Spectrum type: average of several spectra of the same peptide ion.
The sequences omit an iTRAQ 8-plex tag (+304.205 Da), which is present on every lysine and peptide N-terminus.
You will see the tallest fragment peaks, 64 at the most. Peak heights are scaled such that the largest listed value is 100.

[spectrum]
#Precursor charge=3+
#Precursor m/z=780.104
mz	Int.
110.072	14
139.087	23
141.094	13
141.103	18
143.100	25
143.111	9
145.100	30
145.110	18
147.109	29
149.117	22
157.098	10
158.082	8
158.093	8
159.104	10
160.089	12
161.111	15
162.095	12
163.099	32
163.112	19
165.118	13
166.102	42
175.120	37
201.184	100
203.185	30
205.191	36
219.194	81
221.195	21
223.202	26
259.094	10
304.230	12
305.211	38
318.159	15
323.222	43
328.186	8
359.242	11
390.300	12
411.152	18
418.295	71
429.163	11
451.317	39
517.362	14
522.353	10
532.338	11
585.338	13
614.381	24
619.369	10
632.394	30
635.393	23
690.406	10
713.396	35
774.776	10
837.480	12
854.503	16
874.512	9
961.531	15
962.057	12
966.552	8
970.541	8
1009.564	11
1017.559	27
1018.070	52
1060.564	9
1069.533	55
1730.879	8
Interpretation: LNSAFKPSGDQPEAIR
Probability correct: 99%
Chemical formula: C89[13C]14H168N28[15N]2O31
Monoisotopic mass: 2337.2902 Da
Matched intensity: 30%
Bonds covered: 10 of 15
Stretches of unproven order: P7-D10, P12-E13, A14-I15
Marked peaks: 418.295 [b1], 1069.533 [y10], 1018.070 [b14-NH3^2+i], 305.211 [tag ion], 175.120 [y1], 713.396 [y6], 1017.559 [b14-NH3^2], 635.393 [b6^2], 585.338 [y5], 837.480 [b5], 390.300 [a1], 359.242 [y3], 532.338 [b2], 690.406 [b4], 619.369 [b3], 158.093 [y1-NH3]

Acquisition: Origin (species): Escherichia coli. Ions fragmented via HCD.